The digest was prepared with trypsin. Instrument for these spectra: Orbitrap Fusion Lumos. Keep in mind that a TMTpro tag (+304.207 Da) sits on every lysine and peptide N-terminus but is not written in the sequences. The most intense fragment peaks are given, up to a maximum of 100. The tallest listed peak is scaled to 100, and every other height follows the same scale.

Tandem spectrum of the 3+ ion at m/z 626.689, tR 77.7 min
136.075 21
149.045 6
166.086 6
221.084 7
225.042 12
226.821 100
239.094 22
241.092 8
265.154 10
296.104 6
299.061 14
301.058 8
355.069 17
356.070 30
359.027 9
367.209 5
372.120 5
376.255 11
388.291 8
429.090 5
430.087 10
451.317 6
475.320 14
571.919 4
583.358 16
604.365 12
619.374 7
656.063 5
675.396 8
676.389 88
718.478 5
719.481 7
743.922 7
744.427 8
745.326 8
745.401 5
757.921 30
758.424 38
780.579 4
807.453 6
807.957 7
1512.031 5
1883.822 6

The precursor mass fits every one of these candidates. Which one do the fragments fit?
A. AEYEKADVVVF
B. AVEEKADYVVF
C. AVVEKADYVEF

AVEEKADYVVF, candidate B. The matched b and y ions number 5 for A, 9 for B and 3 for C.

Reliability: 0.99
Labelled peaks: b7++ 676.389, b8++ iso1 758.424, b8++ 757.921, imm. Y 136.075, b5++ 583.358, b2 475.320, b3 604.365, b1 376.255, y2 265.154, internal KAD 619.374, b9++ iso1 807.957, b9++ 807.453, y1 166.086